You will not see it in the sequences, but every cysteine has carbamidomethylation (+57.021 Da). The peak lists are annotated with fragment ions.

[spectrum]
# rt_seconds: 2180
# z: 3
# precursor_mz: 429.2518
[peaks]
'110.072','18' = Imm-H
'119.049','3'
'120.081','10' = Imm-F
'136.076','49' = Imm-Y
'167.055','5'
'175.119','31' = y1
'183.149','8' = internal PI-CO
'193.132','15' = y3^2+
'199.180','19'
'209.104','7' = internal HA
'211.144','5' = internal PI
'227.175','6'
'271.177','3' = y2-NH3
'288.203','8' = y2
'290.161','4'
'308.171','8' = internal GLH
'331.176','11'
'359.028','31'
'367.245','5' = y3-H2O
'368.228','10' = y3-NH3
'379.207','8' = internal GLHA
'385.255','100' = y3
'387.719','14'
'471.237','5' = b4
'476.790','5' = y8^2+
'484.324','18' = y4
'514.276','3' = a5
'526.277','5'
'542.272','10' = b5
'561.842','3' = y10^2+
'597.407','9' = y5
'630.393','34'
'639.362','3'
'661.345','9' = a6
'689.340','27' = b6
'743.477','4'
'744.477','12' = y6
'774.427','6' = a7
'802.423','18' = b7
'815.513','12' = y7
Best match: YGLHAFIVPIR - confident
Theoretical neutral mass: 1284.7343 Da
Mass error: -0.5 ppm
Protein: Peroxisomal acyl-coenzyme A oxidase 1 (ACOX1, Q15067)
Observed mass: 1284.734 Da
Order not fixed by the main ion series: G2-L3

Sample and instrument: The specimen is from Homo sapiens. Conditions of this sample: run type: fraction series; strain: Hep3B; material: cells; health: hepatocellular carcinoma; method: Q Exactive, data-dependent LC-MS/MS; fraction: fraction 20. Spectra were acquired by HCD fragmentation.